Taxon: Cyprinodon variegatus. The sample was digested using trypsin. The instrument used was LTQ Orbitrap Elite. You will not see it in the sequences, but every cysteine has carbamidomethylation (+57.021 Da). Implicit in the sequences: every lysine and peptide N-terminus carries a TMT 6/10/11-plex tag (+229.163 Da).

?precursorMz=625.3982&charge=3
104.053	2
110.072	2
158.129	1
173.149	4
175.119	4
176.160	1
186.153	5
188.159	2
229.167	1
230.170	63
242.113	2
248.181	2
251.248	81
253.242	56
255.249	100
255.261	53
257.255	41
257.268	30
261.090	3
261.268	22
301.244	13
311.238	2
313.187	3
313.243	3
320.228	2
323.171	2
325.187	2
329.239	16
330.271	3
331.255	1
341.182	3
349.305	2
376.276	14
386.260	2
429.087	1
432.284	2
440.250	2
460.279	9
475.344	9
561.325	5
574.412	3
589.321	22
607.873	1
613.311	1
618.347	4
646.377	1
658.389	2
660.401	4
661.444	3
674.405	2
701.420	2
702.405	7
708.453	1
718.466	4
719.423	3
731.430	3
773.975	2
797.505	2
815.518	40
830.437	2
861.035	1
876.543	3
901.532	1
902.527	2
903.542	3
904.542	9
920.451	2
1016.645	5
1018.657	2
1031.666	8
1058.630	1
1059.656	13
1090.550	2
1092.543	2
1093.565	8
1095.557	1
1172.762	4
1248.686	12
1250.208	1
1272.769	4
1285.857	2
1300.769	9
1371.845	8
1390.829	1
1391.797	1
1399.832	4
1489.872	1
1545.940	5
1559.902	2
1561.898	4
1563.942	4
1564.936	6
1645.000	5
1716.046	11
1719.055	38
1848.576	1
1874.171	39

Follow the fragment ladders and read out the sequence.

Given a precursor m/z of 625.3982 and a charge of 3+, the neutral mass equals 1873.173 Da.

y ladder, starting at 19.018 for water plus a proton, read from the C-terminus:
y1 376.276: +357.258 = K(+229.16)
y2 475.344: +99.068 = V
y3 574.412: +99.068 = V
y4 661.444: +87.032 = S
y5 718.466: +57.022 = G
y6 815.518: +97.052 = P
y8 1285.857: +470.339 = maybe K(+229.16) + L/I; order not shown
y10 1545.940: +260.083 = maybe E + M; order not shown
The whole peptide (MH+) lies 328.24 above the last y ion, matching V with the terminal +229.16

b ladder, read from the N-terminal end, beginning with a proton (1.007):
b1 329.239: +328.232 = V with the terminal +229.16
b2 460.279: +131.040 = M
b3 589.321: +129.042 = E
b4 702.405: +113.084 = L/I
b5 1059.656: +357.251 = K(+229.16)
b? 1300.769: +241.113 = residues not identified by this step
b? 1399.832: +99.063 = V
Final b -> MH+ less water: 456.34 = maybe K(+229.16) + V; order not shown

Peptide: VMEIKPGSVVK | calculated mass: 1873.168 Da. Telling L from I takes more than these masses.

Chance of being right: 99%
Assignments:
  230.17 cleaved tag
  815.52 y6
  1874.17 p
  589.32 b3
  329.24 b1
  376.28 y1
  301.24 a1
  1059.66 b5
  460.28 b2
  1300.77 b8
  475.34 y2
  1371.85 a9
  1031.67 a5
  702.41 b4
  561.33 a3
  1545.94 y10
  718.47 y5
  1272.77 a8
  1399.83 b9
  574.41 y3
  731.43 int MEIK
  341.18 int PGSV
  661.44 y4
  1285.86 y8
  674.41 a4
  797.51 y6-H2O
  104.05 Imm-M
  242.11 int PGS
  440.25 int PGSVV
  432.28 a2